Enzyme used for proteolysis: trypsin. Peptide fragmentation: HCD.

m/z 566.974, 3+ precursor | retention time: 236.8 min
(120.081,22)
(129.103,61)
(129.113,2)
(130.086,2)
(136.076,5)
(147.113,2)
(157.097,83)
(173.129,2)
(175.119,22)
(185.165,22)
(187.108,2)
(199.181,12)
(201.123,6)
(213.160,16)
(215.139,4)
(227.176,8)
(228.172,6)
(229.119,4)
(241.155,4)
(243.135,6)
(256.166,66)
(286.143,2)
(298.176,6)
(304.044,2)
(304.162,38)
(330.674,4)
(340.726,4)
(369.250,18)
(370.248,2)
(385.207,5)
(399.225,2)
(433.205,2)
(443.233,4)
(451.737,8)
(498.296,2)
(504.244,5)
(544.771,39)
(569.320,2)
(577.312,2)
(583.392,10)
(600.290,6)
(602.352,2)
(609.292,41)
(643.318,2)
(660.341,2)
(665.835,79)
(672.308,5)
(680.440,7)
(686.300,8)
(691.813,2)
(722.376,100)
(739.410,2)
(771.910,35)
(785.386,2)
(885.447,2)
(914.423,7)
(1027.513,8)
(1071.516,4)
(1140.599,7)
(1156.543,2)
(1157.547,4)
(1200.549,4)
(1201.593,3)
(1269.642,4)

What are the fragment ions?
ion	m/z
y1	175.119
y2	304.162
y3	433.205
y4	504.244
y5	660.341
y5 2+	330.674
y7 2+	451.737
y9 2+	544.771
y10 2+	609.292
y11 2+	665.835
y12 2+	722.376
y13 2+	771.910
b1	157.097
b2	256.166
b3	369.250
y5-NH3	643.318
y7-NH3	885.447
y9-NH3	1071.516
y10-NH3	1200.549
y10-H2O 2+	600.290
a1	129.103
a2	228.172
int VI-CO	185.165
int IL-CO	199.181
int VI	213.160
int LE-CO	215.139
int IL	227.176
int LE	243.135
Imm-R	129.113

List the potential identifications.
[Carbamyl]-LVILEGELERAEER
Confidence in the match: 0.99

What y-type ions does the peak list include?
y1, y2, y3, y4, y5, y7, y9, y10, y11, y12 and y13.

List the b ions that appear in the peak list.
b1, b2 and b3.

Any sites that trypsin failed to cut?
Cleavage did not occur after R10; the total is 1.